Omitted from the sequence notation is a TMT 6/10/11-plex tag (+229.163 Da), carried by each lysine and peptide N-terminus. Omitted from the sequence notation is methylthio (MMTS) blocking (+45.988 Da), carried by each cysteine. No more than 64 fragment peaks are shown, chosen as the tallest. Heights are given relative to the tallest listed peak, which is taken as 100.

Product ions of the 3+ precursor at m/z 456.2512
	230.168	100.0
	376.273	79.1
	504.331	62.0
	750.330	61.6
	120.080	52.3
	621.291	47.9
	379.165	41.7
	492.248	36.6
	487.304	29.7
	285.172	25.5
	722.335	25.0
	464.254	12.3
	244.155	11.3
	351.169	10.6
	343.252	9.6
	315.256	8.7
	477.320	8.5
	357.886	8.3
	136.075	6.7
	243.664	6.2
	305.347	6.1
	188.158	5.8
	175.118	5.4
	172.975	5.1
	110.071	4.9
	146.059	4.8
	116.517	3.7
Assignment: CLEELQK [99%]
Mods: only the fixed ones | Molecular formula: C53[13C]8H105N11[15N]2O17S2 | Monoisotopic mass: 1365.7402 Da | Intensity explained: 76%
Peaks accounted for: 230.17 intact tag | 244.16 y2-NH3++ | 351.17 a1 | 376.27 y1 | 379.17 b1 | 464.25 a2 | 487.30 y2-NH3 | 492.25 b2 | 504.33 y2 | 621.29 b3 | 722.34 a4 | 750.33 b4

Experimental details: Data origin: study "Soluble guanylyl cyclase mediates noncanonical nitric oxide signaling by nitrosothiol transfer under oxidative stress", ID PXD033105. The study's record names Mus musculus and Rattus norvegicus. The proteins were cleaved with trypsin. Data were collected on Q Exactive HF.